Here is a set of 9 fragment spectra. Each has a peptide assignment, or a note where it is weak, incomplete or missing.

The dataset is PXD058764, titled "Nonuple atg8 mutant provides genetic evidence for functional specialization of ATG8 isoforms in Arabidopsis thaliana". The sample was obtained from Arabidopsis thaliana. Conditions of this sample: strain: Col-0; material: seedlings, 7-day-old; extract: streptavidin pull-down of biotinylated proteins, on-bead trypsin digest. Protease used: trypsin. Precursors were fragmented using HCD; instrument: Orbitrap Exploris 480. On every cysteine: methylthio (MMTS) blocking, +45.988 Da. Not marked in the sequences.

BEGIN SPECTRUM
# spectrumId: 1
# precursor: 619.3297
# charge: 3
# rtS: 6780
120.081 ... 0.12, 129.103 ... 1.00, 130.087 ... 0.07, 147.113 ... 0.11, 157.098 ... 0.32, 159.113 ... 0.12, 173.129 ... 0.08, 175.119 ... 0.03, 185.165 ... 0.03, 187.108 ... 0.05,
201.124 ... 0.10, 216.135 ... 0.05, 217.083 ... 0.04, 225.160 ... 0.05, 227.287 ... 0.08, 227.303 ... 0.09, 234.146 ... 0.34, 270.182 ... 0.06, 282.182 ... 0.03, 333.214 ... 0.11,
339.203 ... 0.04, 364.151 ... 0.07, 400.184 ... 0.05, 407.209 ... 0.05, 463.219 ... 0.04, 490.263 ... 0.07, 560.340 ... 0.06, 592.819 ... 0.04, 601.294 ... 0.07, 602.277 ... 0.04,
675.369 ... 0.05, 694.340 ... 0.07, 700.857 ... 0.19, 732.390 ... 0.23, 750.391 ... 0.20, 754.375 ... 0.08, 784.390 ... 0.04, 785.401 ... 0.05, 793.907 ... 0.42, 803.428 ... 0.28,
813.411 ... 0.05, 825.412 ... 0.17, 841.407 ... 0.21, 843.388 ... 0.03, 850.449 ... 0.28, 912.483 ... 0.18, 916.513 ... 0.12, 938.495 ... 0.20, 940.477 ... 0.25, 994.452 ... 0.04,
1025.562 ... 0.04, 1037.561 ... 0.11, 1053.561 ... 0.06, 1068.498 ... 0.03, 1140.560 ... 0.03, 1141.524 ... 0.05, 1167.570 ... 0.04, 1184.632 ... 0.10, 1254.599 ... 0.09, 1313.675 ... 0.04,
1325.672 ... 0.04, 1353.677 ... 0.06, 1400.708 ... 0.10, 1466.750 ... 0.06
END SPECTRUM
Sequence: GVLSVSEFVLAGDNLVSK plus a sodium ion in place of a proton (+21.982 Da), site not determined
Certainty: 0.90
Explained peaks: y(1) = 147.11, y(2) = 234.15, y(3) = 333.21, y(5) = 560.34, y(6) = 675.37, y(7) = 732.39, y(8) = 803.43, y(9) = 916.51, y(12) = 1313.68, y(13) = 1400.71, y(13)(2+) = 700.86, y(14)(2+) = 750.39, y(15)(2+) = 793.91, y(16)(2+) = 850.45, b(2) = 157.10, b(3) = 270.18, b(7) = 694.34, b(8) = 841.41, b(9) = 940.48, b(10) = 1053.56, y(1)-NH3 = 130.09, y(2)-H2O = 216.14, b(4)-H2O = 339.20, a(2) = 129.10, a(8) = 813.41, a(9) = 912.48, a(10) = 1025.56, internal SV-CO = 159.11, internal LS-CO = 173.13, internal SV = 187.11, internal LS = 201.12, internal GDNL = 400.18, imm. F = 120.08

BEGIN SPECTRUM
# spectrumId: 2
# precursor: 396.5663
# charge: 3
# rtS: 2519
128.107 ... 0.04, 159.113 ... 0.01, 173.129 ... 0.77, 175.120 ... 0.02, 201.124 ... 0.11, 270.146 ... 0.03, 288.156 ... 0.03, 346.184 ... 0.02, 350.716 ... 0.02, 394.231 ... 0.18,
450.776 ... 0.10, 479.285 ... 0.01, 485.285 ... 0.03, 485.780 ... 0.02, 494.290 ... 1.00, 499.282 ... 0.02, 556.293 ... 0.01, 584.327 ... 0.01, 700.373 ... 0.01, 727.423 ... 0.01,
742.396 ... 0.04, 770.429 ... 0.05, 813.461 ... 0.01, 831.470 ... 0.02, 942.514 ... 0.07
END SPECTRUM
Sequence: SISISVAR[Dimethyl]GGGR
Certainty: 0.85
Explained peaks: y(1) = 175.12, y(4) = 346.18, y(7)(2+) = 350.72, y(8)(2+) = 394.23, y(9)(2+) = 450.78, y(10)(2+) = 494.29, b(2) = 201.12, b(3) = 288.16, y(6)-NH3 = 584.33, y(8)-NH3 = 770.43, y(10)-H2O(2+) = 485.29, y(10)-NH3(2+) = 485.78, b(3)-H2O = 270.15, a(2) = 173.13

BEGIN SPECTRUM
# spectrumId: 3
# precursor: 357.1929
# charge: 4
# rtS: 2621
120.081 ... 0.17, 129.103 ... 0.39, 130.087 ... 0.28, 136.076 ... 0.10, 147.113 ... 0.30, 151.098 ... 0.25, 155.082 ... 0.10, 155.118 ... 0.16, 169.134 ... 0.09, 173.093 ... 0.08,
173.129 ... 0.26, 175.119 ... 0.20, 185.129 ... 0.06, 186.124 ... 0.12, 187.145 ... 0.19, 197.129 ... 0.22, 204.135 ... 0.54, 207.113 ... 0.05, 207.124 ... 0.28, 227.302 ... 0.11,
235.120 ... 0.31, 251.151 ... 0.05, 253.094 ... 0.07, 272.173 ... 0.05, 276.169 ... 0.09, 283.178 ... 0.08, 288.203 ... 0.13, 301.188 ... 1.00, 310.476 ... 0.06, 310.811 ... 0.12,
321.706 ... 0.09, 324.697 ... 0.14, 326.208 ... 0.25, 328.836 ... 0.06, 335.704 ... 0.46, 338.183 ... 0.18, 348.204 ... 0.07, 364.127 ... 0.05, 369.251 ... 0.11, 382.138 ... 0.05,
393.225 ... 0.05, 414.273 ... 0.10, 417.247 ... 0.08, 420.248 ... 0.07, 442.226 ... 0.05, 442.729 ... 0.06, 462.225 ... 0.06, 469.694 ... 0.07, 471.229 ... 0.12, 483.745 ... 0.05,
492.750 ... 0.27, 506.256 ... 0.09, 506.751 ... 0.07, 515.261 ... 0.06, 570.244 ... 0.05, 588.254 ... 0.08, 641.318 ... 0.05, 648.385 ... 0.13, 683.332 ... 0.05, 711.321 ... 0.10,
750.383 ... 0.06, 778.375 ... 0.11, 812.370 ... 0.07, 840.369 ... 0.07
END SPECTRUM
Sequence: TVT[Dehydrated]IEDHPHLPGK
Certainty: 0.30
Alternatives: T[Dehydrated]VTIEDHPHLPGK (0.30); TVTIED[Dehydrated]HPHLPGK (0.15); TVTIE[Dehydrated]DHPHLPGK (0.15)
These differ only in where the modification sits.
Explained peaks for the leading candidate: y(1) = 147.11, y(2) = 204.14, y(3) = 301.19, y(3)(2+) = 151.10, y(4) = 414.27, y(5)(2+) = 276.17, y(6) = 648.39, y(6)(2+) = 324.70, y(7)(2+) = 393.23, y(9)(2+) = 515.26, b(6) = 641.32, b(7) = 778.38, b(9)(2+) = 506.75, y(1)-H2O = 129.10, y(1)-NH3 = 130.09, y(2)-H2O = 186.12, y(3)-H2O = 283.18, y(8)-NH3(2+) = 442.23, y(9)-H2O(2+) = 506.26, a(2) = 173.13, a(7) = 750.38, internal PHL = 348.20, internal EDH-H2O = 364.13, internal EDH = 382.14, y(8)-NH3(2+)+i = 442.73

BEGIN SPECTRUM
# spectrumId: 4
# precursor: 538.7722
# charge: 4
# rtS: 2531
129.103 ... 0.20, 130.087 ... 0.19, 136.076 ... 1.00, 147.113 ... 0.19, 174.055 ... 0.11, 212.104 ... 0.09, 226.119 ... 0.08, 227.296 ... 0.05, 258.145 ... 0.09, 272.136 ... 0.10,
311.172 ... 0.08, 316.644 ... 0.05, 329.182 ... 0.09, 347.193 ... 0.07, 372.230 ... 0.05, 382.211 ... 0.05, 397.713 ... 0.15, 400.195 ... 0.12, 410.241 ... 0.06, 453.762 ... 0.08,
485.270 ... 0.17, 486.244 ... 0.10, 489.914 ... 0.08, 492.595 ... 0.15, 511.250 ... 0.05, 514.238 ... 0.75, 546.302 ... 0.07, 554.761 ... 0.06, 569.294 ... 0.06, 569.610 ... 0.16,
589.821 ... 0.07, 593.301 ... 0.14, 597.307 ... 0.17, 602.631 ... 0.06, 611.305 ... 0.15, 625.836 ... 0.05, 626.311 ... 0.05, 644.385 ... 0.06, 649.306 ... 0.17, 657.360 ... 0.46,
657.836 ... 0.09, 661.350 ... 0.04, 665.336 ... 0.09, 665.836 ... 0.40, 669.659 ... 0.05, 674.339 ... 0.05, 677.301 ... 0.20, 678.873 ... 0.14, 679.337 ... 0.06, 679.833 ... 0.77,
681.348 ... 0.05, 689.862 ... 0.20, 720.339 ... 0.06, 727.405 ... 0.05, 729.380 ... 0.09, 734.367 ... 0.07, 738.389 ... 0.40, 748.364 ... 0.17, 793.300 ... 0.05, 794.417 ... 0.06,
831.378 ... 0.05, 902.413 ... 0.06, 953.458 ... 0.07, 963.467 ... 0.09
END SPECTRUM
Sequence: no peptide assigned

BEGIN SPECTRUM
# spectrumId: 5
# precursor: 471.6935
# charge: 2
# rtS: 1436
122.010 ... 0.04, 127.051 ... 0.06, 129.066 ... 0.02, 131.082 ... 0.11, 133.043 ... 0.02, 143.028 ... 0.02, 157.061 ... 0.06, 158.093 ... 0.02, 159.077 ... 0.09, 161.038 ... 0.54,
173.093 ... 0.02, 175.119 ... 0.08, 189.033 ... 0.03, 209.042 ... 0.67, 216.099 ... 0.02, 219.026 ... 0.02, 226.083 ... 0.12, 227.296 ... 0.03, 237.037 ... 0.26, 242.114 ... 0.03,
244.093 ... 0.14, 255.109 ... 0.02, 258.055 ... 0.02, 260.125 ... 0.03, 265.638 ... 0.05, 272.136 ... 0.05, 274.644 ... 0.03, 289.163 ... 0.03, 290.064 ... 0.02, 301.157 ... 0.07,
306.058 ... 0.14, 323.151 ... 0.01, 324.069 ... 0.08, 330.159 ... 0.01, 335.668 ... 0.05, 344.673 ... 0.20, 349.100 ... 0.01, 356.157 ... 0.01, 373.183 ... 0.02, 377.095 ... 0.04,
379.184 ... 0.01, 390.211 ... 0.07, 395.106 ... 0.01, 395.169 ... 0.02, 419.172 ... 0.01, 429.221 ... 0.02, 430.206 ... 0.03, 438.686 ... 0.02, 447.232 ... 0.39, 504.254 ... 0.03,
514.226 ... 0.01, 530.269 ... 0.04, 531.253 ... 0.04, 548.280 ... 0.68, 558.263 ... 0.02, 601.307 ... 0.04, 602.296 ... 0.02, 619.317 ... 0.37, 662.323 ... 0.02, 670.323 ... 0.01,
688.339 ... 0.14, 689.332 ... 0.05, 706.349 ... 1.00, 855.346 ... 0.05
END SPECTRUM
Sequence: SCSATGTNR
Certainty: 0.99
Explained peaks: y(1) = 175.12, y(2) = 289.16, y(3) = 390.21, y(4) = 447.23, y(5) = 548.28, y(5)(2+) = 274.64, y(6) = 619.32, y(7) = 706.35, y(8) = 855.35, b(2) = 237.04, b(3) = 324.07, b(4) = 395.11, y(1)-NH3 = 158.09, y(2)-NH3 = 272.14, y(3)-NH3 = 373.18, y(4)-H2O = 429.22, y(4)-NH3 = 430.21, y(5)-H2O = 530.27, y(5)-NH3 = 531.25, y(5)-H2O(2+) = 265.64, y(6)-H2O = 601.31, y(6)-NH3 = 602.30, y(6)-H2O(2+) = 301.16, y(7)-H2O = 688.34, y(7)-H2O(2+) = 344.67, y(8)-H2O(2+) = 419.17, b(2)-H2O = 219.03, b(3)-H2O = 306.06, b(4)-H2O = 377.10, a(2) = 209.04, internal SA-CO = 131.08, internal SA = 159.08, internal AT = 173.09, internal TN = 216.10, internal SAT-H2O = 242.11, internal SAT = 260.13

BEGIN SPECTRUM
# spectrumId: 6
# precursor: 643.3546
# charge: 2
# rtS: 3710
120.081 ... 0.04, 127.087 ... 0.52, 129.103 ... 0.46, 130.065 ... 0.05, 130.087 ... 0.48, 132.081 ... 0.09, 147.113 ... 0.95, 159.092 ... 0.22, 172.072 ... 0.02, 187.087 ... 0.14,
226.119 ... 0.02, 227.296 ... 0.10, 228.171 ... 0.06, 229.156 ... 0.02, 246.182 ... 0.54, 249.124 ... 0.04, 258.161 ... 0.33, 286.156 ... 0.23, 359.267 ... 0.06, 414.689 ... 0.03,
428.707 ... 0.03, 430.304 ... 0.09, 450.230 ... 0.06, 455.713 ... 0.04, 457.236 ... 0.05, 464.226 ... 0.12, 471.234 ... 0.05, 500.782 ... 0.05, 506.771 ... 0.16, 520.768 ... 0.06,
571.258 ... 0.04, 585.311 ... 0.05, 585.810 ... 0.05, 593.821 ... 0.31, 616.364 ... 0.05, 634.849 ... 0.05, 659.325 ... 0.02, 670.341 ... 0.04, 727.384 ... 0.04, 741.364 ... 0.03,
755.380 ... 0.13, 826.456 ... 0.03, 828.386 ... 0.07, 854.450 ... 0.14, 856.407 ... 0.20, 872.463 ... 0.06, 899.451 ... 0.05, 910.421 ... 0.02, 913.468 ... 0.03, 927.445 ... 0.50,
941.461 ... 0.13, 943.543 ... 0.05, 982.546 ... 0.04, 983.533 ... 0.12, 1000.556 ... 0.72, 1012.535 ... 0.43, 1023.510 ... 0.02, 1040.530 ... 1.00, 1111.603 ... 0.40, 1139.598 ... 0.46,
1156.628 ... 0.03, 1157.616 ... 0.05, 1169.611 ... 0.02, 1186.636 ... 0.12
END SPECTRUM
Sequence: VWGGNRGEALVK
Certainty: 0.99
Explained peaks: y(1) = 147.11, y(2) = 246.18, y(3) = 359.27, y(4) = 430.30, y(6) = 616.36, y(9) = 943.54, y(10) = 1000.56, y(10)(2+) = 500.78, y(11) = 1186.64, y(11)(2+) = 593.82, b(2) = 286.16, b(6) = 670.34, b(8) = 856.41, b(8)(2+) = 428.71, b(9) = 927.45, b(9)(2+) = 464.23, b(10) = 1040.53, b(10)(2+) = 520.77, b(11) = 1139.60, y(1)-H2O = 129.10, y(1)-NH3 = 130.09, y(2)-H2O = 228.17, y(2)-NH3 = 229.16, y(10)-H2O = 982.55, y(10)-NH3 = 983.53, y(11)-NH3 = 1169.61, y(11)-NH3(2+) = 585.31, b(9)-NH3 = 910.42, b(9)-NH3(2+) = 455.71, b(10)-NH3 = 1023.51, a(2) = 258.16, a(9) = 899.45, a(10) = 1012.54, a(11) = 1111.60, precursor-NH3(2+) = 634.85, internal GN = 172.07, imm. W = 159.09, y(11)-NH3(2+)+i = 585.81

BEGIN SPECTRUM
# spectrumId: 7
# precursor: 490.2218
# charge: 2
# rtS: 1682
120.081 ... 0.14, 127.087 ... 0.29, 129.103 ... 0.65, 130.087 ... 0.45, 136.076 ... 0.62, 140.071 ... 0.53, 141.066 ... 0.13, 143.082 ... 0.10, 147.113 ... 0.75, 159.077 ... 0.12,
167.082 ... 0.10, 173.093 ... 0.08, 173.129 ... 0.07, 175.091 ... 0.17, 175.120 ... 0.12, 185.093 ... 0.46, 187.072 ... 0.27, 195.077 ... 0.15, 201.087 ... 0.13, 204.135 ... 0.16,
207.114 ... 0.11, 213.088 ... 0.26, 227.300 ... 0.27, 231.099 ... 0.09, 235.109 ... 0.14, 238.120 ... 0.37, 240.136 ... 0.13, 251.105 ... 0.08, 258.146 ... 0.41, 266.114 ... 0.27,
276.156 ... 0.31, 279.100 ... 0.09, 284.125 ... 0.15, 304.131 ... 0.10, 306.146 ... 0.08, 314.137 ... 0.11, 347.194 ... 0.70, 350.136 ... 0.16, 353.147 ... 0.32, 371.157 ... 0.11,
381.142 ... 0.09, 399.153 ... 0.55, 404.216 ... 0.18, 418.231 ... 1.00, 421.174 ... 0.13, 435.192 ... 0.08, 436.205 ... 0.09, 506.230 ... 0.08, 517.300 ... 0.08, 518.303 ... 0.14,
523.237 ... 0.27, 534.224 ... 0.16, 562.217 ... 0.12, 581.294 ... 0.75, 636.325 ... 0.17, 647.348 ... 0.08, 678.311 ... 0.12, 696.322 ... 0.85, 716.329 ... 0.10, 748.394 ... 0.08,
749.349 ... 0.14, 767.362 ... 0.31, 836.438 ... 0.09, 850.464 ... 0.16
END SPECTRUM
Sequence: [Glu->pyro-Glu]-ETADYAAEK
Certainty: 0.75
Explained peaks: y(1) = 147.11, y(2) = 276.16, y(3) = 347.19, y(4) = 418.23, y(5) = 581.29, y(6) = 696.32, y(7) = 767.36, b(2) = 213.09, b(3) = 284.13, b(4) = 399.15, b(5) = 562.22, y(1)-H2O = 129.10, y(1)-NH3 = 130.09, y(2)-H2O = 258.15, y(6)-H2O = 678.31, y(7)-H2O = 749.35, b(2)-H2O = 195.08, b(3)-H2O = 266.11, b(4)-H2O = 381.14, a(2) = 185.09, a(4) = 371.16, a(5) = 534.22, internal AA = 143.08, internal AD-CO = 159.08, internal TA = 173.09, internal AD = 187.07, internal AE = 201.09, internal YA-CO = 207.11, internal YA = 235.11, internal DY-CO = 251.11, internal DY = 279.10, internal YAA = 306.15, internal ADY = 350.14, internal ADYA = 421.17, internal YAAE = 435.19, imm. Y = 136.08

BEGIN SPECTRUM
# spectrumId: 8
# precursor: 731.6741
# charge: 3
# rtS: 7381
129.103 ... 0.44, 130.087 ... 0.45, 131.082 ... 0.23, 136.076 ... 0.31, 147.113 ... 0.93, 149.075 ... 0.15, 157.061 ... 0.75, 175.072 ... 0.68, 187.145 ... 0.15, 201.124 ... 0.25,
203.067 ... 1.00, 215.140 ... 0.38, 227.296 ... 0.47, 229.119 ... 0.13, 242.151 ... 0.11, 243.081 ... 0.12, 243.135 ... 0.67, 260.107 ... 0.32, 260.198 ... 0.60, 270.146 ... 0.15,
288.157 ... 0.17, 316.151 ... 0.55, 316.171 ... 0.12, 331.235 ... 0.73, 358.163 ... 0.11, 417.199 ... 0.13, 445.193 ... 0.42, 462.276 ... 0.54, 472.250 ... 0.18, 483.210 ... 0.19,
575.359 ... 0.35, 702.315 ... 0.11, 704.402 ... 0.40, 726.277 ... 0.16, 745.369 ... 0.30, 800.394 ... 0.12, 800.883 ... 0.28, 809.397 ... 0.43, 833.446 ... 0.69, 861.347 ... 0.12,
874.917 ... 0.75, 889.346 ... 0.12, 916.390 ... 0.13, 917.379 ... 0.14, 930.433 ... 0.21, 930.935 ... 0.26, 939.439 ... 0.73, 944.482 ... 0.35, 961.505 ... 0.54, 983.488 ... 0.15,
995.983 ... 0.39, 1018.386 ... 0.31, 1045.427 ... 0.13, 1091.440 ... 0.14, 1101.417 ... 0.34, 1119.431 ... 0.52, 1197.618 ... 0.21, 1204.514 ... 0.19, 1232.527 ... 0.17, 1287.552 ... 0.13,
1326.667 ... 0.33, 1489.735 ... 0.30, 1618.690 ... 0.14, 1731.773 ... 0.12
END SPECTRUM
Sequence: SDLEMQYETLQEELMALK plus a sodium ion in place of a proton (+21.982 Da), site not determined
Certainty: 0.90
Explained peaks: y(1) = 147.11, y(2) = 260.20, y(3) = 331.24, y(4) = 462.28, y(5) = 575.36, y(6) = 704.40, y(7) = 833.45, y(8) = 961.51, y(11) = 1326.67, y(12) = 1489.74, y(12)(2+) = 745.37, y(13)(2+) = 809.40, y(14)(2+) = 874.92, y(15)(2+) = 939.44, y(16)(2+) = 995.98, b(2) = 203.07, b(3) = 316.15, b(4) = 445.19, b(8) = 1018.39, b(9) = 1119.43, b(10) = 1232.53, y(1)-H2O = 129.10, y(1)-NH3 = 130.09, y(8)-NH3 = 944.48, y(8)-H2O(2+) = 472.25, y(13)-H2O(2+) = 800.39, y(13)-NH3(2+) = 800.88, y(15)-H2O(2+) = 930.43, b(9)-H2O = 1101.42, a(2) = 175.07, a(3) = 288.16, a(4) = 417.20, a(9) = 1091.44, a(10) = 1204.51, internal TL-CO = 187.15, internal DL-CO = 201.12, internal TL = 215.14, internal DL = 229.12, internal LQ = 242.15, internal LE = 243.14, internal MQ = 260.11, internal LMA = 316.17, internal DLE = 358.16, imm. Y = 136.08, y(15)-H2O(2+)+i = 930.94

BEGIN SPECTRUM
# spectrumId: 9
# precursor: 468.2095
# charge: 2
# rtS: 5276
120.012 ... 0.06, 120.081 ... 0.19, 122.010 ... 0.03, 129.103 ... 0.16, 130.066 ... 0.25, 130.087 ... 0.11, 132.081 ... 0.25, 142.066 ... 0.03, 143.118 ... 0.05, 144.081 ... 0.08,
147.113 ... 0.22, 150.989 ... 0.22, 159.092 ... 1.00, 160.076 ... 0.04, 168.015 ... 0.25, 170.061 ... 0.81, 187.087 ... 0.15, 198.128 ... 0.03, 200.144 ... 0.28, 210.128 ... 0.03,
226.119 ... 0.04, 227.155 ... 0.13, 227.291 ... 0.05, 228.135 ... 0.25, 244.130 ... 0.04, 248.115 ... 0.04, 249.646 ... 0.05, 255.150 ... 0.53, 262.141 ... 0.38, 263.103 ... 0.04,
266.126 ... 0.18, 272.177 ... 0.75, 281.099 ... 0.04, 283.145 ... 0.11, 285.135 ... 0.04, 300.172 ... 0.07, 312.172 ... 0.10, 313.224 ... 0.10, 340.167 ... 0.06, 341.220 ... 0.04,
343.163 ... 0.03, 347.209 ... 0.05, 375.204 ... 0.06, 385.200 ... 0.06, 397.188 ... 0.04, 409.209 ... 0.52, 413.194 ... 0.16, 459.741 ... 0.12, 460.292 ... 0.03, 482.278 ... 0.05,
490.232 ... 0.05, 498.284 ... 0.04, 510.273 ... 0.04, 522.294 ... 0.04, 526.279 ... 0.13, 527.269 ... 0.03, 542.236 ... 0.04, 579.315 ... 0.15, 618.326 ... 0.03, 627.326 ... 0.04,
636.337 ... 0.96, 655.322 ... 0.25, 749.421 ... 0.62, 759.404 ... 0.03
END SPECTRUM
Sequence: GAHFIELC
Certainty: 0.70
Explained peaks: y(1) = 168.02, y(2) = 281.10, b(3) = 266.13, b(4) = 413.19, b(5) = 526.28, b(6) = 655.32, b(3)-H2O = 248.12, a(4) = 385.20, a(5) = 498.28, a(6) = 627.33, imm. F = 120.08